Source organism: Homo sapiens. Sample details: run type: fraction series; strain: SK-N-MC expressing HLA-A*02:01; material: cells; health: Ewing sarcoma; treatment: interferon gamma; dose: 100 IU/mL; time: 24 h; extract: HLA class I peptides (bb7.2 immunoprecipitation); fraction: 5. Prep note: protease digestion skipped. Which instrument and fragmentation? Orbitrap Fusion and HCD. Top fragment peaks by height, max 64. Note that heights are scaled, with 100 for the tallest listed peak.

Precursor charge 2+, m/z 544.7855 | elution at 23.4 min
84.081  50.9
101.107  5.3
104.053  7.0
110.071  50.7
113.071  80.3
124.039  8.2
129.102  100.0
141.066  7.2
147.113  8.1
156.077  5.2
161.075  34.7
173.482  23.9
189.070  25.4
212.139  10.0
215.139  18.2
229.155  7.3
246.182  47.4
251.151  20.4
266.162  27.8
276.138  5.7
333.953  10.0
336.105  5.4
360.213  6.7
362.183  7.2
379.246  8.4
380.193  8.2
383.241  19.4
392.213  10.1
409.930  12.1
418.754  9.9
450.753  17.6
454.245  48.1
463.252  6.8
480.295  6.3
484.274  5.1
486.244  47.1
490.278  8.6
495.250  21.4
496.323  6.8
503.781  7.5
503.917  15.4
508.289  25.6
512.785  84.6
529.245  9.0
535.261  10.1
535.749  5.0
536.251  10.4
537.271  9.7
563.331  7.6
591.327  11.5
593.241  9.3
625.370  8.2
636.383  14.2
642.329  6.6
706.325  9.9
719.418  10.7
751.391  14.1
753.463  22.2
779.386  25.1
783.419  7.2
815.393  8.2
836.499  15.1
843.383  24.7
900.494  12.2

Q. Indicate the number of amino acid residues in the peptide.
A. Its length is 9 residues.

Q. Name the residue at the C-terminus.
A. Valine, written V.

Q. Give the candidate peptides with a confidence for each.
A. GMM(ox)KELHKV
Match confidence: 0.99

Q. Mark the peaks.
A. 512.79: precursor-CH4SO++; 84.08: imm. K-NH3; 110.07: imm. H; 246.18: y(2); 486.24: b(8)++; 161.08: a(2); 508.29: KELH internal; 189.07: b(2); 779.39: b(7)-CH4SO; 843.38: b(7); 753.46: y(6); 383.24: y(3); 450.75: y(7)++; 836.50: y(7)-CH4SO; 900.49: y(7); 706.33: b(6); 418.75: y(7)-CH4SO++; 593.24: b(5); 529.25: b(5)-CH4SO; 379.25: LHK internal; 380.19: ELH internal; 815.39: a(7); 625.37: y(5); 229.16: y(2)-NH3; 362.18: ELH-H2O internal; 104.05: imm. M; 496.32: y(4); 642.33: b(6)-CH4SO; 336.11: b(3); 101.11: imm. K

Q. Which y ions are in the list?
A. y2, y3, y4, y5, y6 and y7.